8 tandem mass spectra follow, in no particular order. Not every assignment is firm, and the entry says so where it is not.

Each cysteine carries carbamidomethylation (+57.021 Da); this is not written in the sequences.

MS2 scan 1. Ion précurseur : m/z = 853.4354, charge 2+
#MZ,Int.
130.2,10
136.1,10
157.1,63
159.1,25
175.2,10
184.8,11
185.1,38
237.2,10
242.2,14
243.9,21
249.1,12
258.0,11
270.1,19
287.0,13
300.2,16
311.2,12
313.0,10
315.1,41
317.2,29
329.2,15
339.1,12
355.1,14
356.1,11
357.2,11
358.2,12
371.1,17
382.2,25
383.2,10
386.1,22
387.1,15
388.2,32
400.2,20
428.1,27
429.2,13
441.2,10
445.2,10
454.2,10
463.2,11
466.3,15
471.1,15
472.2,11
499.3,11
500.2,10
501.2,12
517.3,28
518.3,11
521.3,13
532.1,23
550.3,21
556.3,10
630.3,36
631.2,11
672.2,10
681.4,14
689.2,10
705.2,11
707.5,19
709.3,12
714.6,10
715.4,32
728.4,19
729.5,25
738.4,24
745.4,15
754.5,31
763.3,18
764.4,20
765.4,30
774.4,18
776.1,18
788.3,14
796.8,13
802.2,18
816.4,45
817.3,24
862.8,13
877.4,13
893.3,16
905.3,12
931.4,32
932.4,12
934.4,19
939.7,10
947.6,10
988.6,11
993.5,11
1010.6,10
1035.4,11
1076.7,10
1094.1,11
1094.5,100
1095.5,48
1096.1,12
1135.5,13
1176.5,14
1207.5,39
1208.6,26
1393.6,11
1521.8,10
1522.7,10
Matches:
1. AIAGN[+0.9840]AIYDADIEAGIK | 98%
PTMs: deamidation on N5
Elemental formula: C75H120N18O27
Mass error: -0.5 ppm
Explained intensity: 41%
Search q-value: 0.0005
Stretches of unproven order: A1-I2, A3-G4, G15-K17
Ions assigned:
  136.1 imm Y
  157.1 a2+
  185.1 b2+
  242.2 y2-H2O+
  300.2 y3-NH3+
  313.0 b4+
  317.2 y3+
  388.2 y4+
  428.1 b5+
  466.3 y9++
  499.3 b6+ or y5-H2O+
  517.3 y5+
  518.3 y5+ M+1
  630.3 y6+
  631.2 y6+ M+1
  728.4 y7-NH3+
  745.4 y7+
  816.4 y8+
  817.3 y8+ M+1
  931.4 y9+
  932.4 y9+ M+1
  1094.5 y10+
  1095.5 y10+ M+1
  1207.5 y11+
  1208.6 y11+ M+1
  1393.6 y13+
  1521.8 y15+
  1522.7 y15+ M+1

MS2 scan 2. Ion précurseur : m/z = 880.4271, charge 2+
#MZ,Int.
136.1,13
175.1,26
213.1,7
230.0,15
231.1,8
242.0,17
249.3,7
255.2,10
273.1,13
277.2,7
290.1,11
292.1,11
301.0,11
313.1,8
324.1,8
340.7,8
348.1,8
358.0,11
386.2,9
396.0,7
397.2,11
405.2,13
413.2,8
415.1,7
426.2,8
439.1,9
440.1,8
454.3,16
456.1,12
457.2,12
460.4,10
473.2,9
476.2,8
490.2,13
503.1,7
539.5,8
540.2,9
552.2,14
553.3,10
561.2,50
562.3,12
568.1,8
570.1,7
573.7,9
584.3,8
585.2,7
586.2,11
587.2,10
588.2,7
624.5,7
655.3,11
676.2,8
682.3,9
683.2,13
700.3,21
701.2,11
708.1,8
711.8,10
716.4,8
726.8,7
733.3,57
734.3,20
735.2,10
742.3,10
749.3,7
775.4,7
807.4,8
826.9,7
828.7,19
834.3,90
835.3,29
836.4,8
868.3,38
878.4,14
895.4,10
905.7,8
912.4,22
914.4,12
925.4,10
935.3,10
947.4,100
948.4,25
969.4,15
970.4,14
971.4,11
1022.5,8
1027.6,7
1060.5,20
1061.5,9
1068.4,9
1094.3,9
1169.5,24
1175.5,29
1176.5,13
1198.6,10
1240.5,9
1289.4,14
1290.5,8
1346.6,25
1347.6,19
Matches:
1. LN[+0.9840]GGAGNDILTGDASIDR | 85%
2. LNGGAGN[+0.9840]DILTGDASIDR | 10%
These differ only in where the modification sits.
PTMs: deamidation on N2
Elemental formula: C71H118N22O30
Mass error: +0.7 ppm
Explained intensity: 49%
Stretches of unproven order: L1-A5, S15-I16
Ions assigned (first sequence):
  175.1 y1+
  273.1 y2-NH3+
  290.1 y2+
  396.0 b5-H2O+
  397.2 b5-NH3+
  473.2 y4-NH3+
  490.2 y4+
  561.2 y5+
  562.3 y5+ M+1
  568.1 b7-NH3+
  585.2 b7+
  676.2 y6+
  682.3 b8-H2O+
  683.2 b8-NH3+
  700.3 b8+
  701.2 b8+ M+1
  716.4 y7-NH3+
  733.3 y7+
  734.3 y7+ M+1
  834.3 y8+
  835.3 y8+ M+1
  947.4 y9+
  948.4 y9+ M+1
  1027.6 b11+
  1060.5 y10+
  1061.5 y10+ M+1
  1175.5 y11+
  1176.5 y11+ M+1
  1289.4 y12+
  1290.5 y12+ M+1
  1346.6 y13+
  1347.6 y13+ M+1

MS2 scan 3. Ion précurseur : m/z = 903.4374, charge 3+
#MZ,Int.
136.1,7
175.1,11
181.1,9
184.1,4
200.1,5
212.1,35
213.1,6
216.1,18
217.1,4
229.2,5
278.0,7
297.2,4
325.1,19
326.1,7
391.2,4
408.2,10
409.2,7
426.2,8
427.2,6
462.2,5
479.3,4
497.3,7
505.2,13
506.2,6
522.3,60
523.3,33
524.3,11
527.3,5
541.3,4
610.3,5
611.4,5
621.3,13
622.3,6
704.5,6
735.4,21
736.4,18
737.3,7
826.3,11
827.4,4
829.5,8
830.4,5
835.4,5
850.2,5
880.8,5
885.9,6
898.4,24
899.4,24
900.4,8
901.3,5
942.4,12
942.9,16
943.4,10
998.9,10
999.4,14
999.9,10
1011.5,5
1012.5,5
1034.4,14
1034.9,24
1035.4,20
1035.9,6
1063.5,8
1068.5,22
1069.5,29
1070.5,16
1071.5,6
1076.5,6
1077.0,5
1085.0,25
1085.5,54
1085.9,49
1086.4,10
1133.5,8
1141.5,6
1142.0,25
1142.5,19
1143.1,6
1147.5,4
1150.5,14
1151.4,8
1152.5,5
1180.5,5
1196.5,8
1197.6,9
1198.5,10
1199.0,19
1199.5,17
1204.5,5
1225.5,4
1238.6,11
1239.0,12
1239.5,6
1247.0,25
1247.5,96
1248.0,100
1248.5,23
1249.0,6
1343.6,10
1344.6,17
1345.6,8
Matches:
1. SQPNITAINTSTDFQGLYNVPSYR with a sodium ion in place of a proton (+21.982 Da) (unlocalised) | 90%
Ions assigned:
  136.1 imm Y
  175.1 y1+
  216.1 b2+
  408.2 y3-NH3+
  505.2 y4-NH3+
  522.3 y4+
  621.3 y5+
  622.3 y5+ M+1
  735.4 y6+
  898.4 y7+
  942.9 y16++
  999.4 y17++
  1011.5 y8+
  1012.5 a10+
  1034.9 y18++
  1035.4 b19-H2O++
  1068.5 y9+
  1085.5 y19++
  1142.0 y20++
  1142.5 b21++
  1196.5 y10+
  1199.0 y21++
  1247.5 y22++
  1343.6 y11+

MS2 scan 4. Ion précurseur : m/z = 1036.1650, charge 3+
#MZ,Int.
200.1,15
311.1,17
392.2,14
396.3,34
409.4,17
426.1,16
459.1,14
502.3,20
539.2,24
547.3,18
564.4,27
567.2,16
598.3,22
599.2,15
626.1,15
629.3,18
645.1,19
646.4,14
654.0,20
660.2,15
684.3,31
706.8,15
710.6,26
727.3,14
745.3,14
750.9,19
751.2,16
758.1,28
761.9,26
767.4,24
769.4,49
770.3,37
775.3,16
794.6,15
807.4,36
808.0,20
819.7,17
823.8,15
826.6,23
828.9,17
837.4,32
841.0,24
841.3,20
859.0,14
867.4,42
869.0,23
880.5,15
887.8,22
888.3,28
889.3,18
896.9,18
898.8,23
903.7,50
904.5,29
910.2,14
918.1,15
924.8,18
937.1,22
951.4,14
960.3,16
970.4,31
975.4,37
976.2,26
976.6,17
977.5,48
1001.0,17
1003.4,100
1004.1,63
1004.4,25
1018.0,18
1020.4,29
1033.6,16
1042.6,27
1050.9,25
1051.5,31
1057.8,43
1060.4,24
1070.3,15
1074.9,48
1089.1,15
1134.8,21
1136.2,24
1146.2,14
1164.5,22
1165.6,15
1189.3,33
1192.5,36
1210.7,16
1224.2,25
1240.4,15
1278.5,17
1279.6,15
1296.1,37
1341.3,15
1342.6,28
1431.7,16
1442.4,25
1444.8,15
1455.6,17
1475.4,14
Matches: no confident match

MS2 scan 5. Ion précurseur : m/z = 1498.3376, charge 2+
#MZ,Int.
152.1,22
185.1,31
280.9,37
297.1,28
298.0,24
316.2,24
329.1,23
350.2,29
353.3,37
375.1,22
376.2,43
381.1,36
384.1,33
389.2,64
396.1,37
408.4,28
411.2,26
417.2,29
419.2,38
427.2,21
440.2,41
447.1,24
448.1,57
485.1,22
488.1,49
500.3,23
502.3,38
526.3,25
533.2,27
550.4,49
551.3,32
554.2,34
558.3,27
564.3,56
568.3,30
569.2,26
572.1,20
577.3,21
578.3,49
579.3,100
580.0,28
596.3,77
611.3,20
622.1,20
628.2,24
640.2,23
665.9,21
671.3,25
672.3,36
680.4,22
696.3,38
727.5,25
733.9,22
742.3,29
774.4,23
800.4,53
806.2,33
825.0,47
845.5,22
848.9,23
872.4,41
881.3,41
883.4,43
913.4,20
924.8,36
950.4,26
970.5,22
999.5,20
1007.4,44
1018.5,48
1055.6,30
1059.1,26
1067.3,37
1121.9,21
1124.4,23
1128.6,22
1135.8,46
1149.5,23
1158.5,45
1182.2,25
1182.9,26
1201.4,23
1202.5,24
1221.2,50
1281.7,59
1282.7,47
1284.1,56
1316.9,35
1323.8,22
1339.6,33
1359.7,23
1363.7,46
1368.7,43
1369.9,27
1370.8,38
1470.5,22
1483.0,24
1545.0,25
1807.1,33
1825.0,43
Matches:
1. AINPSIIFQVSPFVISPILGTPQGETIR isolated at M+1 | 75%
2. another sequence or form | 25%
Ions assigned:
  185.1 b2+
  389.2 y3+
  396.1 b4+
  500.3 y4-H2O+
  558.3 y5-NH3+
  568.3 a6+
  578.3 b6-H2O+
  579.3 b6-NH3+
  596.3 b6+
  800.4 y7+
  913.4 y17++
  1055.6 a10+
  1281.7 y12+
  1282.7 y12+ M+1
  1368.7 y13+
  1825.0 y17+

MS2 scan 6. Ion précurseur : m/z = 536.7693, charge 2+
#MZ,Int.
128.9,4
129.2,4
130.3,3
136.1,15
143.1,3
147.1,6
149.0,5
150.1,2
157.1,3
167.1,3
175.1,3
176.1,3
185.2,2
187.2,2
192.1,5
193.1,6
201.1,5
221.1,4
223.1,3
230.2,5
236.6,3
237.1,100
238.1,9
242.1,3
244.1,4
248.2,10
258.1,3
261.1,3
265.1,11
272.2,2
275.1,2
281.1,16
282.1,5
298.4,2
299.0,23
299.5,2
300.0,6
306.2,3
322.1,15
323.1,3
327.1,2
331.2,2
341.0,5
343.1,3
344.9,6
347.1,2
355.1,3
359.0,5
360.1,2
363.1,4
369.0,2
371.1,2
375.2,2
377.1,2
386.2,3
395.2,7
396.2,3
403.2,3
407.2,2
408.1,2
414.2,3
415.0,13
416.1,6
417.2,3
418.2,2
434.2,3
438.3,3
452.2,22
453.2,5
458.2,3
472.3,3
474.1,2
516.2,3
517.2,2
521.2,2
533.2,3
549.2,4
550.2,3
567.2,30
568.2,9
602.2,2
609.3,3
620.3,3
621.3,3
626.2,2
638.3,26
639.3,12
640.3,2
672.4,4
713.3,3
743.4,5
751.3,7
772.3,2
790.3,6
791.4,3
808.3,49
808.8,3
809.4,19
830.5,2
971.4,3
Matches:
1. TYGLAN[+0.9840]GFTK | 98%
PTMs: deamidation on N6
Elemental formula: C49H73N11O16
Mass error: +0.3 ppm
Explained intensity: 52%
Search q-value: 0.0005
Stretches of unproven order: T1-Y2
Ions assigned:
  136.1 imm Y
  147.1 y1+
  230.2 y2-H2O+
  237.1 a2+
  248.2 y2+
  265.1 b2+
  322.1 b3+
  395.2 y3+
  407.2 a4+
  434.2 y4-H2O+
  452.2 y4+
  453.2 y4+ M+1
  549.2 y5-H2O+
  567.2 y5+
  568.2 y5+ M+1
  620.3 y6-H2O+
  638.3 y6+
  639.3 y6+ M+1
  751.3 y7+
  808.3 y8+

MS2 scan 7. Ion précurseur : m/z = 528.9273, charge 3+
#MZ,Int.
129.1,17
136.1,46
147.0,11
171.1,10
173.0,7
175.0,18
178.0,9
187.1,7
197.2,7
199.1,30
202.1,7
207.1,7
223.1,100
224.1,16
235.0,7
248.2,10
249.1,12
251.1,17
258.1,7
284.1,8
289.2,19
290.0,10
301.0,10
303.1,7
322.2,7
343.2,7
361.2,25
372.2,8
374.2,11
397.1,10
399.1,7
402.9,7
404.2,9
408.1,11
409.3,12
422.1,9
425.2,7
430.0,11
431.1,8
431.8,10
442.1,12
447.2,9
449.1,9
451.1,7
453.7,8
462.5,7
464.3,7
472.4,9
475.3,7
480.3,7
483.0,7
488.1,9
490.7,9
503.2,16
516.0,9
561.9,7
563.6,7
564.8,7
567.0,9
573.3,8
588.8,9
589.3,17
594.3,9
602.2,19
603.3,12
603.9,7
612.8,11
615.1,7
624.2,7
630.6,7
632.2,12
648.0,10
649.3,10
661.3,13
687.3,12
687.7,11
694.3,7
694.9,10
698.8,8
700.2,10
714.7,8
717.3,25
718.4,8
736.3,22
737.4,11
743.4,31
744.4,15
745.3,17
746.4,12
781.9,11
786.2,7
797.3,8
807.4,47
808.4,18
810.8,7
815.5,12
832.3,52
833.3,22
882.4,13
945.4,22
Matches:
1. VVYPEN[+0.9840]HIEVDNR | 95%
PTMs: deamidation on N6
Elemental formula: C69H105N19O24
Mass error: +1.3 ppm
Explained intensity: 19%
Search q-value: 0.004
Stretches of unproven order: P4-N6
Ions assigned:
  136.1 imm Y
  171.1 a2+
  175.0 y1+
  199.1 b2+
  289.2 y2+
  343.2 b6-H2O++
  404.2 y3+
  503.2 y4+
  612.8 y10++
  632.2 y5+
  649.3 b11++
  743.4 y12++
  745.3 y6+
  882.4 y7+

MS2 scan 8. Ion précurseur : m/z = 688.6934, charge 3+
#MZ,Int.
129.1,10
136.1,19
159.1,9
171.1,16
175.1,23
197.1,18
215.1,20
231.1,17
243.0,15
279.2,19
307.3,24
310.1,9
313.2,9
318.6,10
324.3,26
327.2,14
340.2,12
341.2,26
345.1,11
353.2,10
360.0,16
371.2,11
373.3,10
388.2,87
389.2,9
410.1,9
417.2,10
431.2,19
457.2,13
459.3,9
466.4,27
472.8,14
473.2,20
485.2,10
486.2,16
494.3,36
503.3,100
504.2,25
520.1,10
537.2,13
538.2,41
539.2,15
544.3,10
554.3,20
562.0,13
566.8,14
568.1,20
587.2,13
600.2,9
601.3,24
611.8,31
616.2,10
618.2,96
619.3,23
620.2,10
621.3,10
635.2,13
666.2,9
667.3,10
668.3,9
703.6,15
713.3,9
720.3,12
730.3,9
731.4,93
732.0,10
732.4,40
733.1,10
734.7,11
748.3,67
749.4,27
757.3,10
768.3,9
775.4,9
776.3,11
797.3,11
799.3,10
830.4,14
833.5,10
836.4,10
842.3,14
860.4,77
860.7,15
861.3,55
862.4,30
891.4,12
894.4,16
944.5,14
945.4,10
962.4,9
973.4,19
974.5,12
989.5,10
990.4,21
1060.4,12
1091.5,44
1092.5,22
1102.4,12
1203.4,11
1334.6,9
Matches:
1. KFDFPIITEIEIDN[+0.9840]NVR | 95%
PTMs: deamidation on N14
Elemental formula: C94H146N22O30
Mass error: +0.4 ppm
Explained intensity: 47%
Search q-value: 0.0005
Stretches of unproven order: K1-F4, N15-V16
Ions assigned:
  175.1 y1+
  388.2 y3+
  389.2 y3+ M+1
  431.2 b7++ or y7++
  472.8 b8-H2O++
  485.2 y4-H2O+
  503.3 y4+
  504.2 y4+ M+1
  538.2 b4+
  539.2 b4+ M+1
  600.2 y5-H2O+
  618.2 y5+
  619.3 y5+ M+1
  635.2 b5+
  667.3 b11++
  713.3 y6-H2O+
  720.3 a6+
  730.3 b6-H2O+
  731.4 y6+
  748.3 b6+
  749.4 b6+ M+1
  842.3 y7-H2O+
  860.4 y7+
  944.5 b8-H2O+
  962.4 b8+
  973.4 y8+
  974.5 y8+ M+1
  1091.5 b9+
  1092.5 b9+ M+1
  1102.4 y9+
  1203.4 y10+

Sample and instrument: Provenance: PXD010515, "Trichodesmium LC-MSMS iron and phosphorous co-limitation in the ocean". The sample is from Trichodesmium erythraeum IMS101. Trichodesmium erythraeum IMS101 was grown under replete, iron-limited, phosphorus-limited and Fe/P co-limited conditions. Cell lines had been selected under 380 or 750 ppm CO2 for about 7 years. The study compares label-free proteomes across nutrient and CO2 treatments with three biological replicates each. Sample details: strain: IMS101. Digestion was done with trypsin. Which instrument? Orbitrap Fusion. Fragments were measured at unit resolution, so match them within 0.5 m/z.